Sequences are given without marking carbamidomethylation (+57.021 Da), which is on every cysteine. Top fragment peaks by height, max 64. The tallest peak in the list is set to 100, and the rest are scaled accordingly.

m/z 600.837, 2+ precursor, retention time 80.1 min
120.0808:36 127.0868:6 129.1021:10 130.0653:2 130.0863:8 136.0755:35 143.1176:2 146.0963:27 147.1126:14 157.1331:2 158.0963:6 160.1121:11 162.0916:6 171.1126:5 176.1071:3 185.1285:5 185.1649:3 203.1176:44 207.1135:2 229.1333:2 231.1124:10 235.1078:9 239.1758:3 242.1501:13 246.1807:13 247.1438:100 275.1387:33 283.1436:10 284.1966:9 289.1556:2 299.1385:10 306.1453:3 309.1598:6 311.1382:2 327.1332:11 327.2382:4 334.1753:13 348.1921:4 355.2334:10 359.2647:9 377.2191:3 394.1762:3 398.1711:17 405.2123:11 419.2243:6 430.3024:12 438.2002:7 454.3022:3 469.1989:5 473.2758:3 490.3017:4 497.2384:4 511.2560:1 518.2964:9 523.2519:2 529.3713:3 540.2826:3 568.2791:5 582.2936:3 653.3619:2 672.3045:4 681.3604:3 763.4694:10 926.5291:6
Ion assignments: [(147.1126, "y(1) +K"), (246.1807, "y(2) +V"), (359.2647, "y(3) +L"), (430.3024, "y(4) +A"), (529.3713, "y(5) +V"), (763.4694, "y(7) +YA"), (926.5291, "y(8) +Y"), (275.1387, "b(2) +[Delta:H(2)C(2)]-TF"), (438.2002, "b(3) +Y"), (672.3045, "b(5) +YA"), (129.1021, "y(1)-H2O"), (130.0863, "y(1)-NH3"), (247.1438, "a(2)"), (143.1176, "int. AV-CO"), (157.1331, "int. AL-CO"), (171.1126, "int. AV"), (185.1285, "int. AL"), (207.1135, "int. YA-CO"), (235.1078, "int. YA"), (242.1501, "int. AVA"), (283.1436, "int. FY-CO"), (284.1966, "int. VAL"), (299.1385, "int. YY-CO"), (311.1382, "int. FY"), (327.1332, "int. YY"), (334.1753, "int. YAV"), (355.2334, "int. AVAL"), (398.1711, "int. YYA"), (405.2123, "int. YAVA"), (497.2384, "int. YYAV"), (120.0808, "imm(F)"), (136.0755, "imm(Y)")]
Sequence: [Delta:H(2)C(2)]-TFYYAVALVK (85%)
Share of listed intensity explained: 69%
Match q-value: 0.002
Precursor neutral mass: 1199.659 Da
Residues the ladder does not order: T1-F2, Y4-A5

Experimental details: Digestion was done with trypsin. The measurements were made on Q Exactive.